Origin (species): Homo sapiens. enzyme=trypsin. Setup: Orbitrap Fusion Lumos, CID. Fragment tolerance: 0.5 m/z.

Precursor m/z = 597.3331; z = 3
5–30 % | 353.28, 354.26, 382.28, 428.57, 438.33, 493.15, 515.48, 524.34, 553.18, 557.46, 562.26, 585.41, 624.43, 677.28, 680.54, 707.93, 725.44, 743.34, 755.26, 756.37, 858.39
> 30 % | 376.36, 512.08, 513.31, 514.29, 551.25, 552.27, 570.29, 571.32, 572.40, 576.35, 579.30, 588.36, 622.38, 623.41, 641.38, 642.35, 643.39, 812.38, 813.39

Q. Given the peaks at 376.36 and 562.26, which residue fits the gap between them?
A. gap=185.90; residue=tryptophan (W); residue mass=186.08

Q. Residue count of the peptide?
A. 11 residues.

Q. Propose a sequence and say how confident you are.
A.
- [TMT6plex]-SIANQIQEDWK[TMT6plex] [0.99]

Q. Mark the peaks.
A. y1 376.36, y2 562.26, y3 677.28, y6²⁺ 524.34, y7²⁺ 588.36, b5 743.34, b7²⁺ 493.15, b8²⁺ 557.46, b10²⁺ 707.93, b5-H2O 725.44